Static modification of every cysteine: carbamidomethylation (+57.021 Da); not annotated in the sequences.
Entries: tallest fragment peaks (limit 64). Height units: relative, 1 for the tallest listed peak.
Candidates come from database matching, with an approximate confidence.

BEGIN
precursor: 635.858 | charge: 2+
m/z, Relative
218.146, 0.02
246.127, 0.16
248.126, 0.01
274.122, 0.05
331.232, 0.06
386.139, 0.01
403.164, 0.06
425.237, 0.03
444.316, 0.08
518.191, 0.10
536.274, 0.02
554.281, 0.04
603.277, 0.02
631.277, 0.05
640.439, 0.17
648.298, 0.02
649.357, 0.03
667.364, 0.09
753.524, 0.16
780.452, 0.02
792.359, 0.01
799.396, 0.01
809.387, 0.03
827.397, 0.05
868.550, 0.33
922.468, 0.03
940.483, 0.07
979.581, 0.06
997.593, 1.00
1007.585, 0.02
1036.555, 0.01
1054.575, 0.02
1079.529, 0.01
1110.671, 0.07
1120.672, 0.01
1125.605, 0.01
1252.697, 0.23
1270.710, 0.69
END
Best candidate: not identified
Observed mass: 1269.701 Da

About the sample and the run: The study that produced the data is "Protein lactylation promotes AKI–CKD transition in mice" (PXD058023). The sample analysed here came from Mus musculus. Proteolytic enzyme: trypsin. Instrument for these spectra: timsTOF Pro. Fragment peaks have been charge-reduced to 1+ wherever their charge could be determined.